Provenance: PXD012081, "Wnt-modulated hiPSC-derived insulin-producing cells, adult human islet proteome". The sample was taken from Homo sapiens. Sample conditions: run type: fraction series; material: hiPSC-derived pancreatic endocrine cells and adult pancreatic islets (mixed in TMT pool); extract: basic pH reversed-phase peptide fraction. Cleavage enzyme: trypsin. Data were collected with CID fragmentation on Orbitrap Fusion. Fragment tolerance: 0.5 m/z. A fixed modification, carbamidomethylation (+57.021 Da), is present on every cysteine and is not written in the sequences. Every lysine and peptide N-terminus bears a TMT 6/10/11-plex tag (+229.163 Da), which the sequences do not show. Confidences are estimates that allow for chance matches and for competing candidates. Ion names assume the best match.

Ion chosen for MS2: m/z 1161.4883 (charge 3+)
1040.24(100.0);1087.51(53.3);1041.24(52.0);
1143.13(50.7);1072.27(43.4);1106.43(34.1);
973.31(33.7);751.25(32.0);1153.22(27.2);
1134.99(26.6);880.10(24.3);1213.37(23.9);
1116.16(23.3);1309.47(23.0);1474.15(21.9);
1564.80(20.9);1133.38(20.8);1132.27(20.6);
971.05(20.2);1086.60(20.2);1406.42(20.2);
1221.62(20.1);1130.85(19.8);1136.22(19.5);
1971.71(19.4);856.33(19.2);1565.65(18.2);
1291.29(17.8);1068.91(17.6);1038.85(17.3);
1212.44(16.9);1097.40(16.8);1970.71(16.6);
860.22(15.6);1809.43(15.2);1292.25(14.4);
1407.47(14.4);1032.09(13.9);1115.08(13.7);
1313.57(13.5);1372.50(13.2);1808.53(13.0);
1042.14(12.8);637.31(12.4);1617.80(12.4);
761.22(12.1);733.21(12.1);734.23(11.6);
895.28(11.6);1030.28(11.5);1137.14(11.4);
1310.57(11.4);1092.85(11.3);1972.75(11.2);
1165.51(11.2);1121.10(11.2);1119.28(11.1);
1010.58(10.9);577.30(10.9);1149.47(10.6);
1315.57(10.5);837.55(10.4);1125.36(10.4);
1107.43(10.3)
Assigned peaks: y6 at 1040.24, b17++ at 1087.51, y6 iso1 at 1041.24, y4 at 751.25, y9 at 1309.47, b24++ at 1474.15, b8 at 1132.27, y16++ at 1038.85, y20++ at 1313.57, y3 at 637.31, y4-H2O at 733.21, y9 iso1 at 1310.57, b19++ at 1165.51, y7++ at 577.30
Plausible peptides:
1) VN[Ammonia-loss]DGVCDCCDGTDEYNSGVICENTCK | 0.65
Precursor neutral mass: 3481.443 Da